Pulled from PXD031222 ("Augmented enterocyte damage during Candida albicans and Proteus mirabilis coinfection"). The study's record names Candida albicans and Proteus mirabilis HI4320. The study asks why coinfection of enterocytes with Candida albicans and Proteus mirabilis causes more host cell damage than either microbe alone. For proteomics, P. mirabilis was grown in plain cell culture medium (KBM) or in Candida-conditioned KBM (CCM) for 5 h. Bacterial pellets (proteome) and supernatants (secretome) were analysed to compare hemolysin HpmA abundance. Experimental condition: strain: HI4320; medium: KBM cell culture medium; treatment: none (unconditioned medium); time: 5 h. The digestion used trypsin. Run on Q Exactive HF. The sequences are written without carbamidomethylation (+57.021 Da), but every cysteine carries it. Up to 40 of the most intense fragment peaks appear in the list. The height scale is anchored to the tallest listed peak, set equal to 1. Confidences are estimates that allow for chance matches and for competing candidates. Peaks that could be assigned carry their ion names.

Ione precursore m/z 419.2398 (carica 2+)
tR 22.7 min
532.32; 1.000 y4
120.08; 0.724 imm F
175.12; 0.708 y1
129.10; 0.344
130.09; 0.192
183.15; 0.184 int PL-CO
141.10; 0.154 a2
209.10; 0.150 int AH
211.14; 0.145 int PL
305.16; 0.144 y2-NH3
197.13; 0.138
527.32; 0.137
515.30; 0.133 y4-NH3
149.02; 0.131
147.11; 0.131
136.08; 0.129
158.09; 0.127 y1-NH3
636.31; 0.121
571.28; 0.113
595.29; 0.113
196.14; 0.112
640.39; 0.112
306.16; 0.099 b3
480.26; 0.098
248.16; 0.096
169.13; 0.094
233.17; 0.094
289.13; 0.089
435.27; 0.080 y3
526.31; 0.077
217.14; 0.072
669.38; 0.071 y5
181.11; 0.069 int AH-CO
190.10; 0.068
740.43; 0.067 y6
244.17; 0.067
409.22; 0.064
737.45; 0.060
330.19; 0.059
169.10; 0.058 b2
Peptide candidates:
* PAHPLFR (98%)
Formula: C40H60N12O8
Theoretical neutral mass: 836.4657 Da
Share of listed intensity explained: 59%
Bond coverage: 5 of 6
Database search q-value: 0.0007
Protein: Imidazole glycerol phosphate synthase subunit HisH (hisH, B4ET00)
Position in protein: 125-131
Protein's organism: Proteus mirabilis
Order not fixed by the main ion series: L5-F6